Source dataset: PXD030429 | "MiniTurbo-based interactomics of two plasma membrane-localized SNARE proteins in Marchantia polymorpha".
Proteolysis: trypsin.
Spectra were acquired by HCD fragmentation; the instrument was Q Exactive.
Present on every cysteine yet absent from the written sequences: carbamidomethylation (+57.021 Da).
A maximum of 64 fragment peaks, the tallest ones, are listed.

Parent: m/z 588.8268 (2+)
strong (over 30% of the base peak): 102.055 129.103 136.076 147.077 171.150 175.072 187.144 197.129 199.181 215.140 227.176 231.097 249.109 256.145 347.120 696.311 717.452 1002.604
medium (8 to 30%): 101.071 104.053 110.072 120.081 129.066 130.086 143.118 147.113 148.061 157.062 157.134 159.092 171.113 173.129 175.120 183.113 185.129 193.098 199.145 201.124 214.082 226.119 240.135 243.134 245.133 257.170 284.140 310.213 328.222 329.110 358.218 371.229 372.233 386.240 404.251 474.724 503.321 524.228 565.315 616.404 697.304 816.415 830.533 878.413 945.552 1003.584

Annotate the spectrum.
y1 (147.113), y4 (404.251), y5 (503.321), y6 (616.404), y7 (717.452), y8 (830.533), b2 (175.072), b4 (347.120), y1-H2O (129.103), y1-NH3 (130.086), y4-H2O (386.240), b2-H2O (157.062), b3-H2O (214.082), b4-H2O (329.110), a2 (147.077), internal ITL-H2O (310.213), internal ITL (328.222), internal TLVG (371.229)

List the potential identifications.
SSGDITLVGTVK
Assignment confidence: high, 99%

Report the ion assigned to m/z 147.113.
What appears at m/z 147.113 is y1, namely the last residue (K), charge 1+.

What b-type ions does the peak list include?
b2 and b4.

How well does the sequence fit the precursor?
Calculated m/z: 588.8272; error: -0.6 ppm.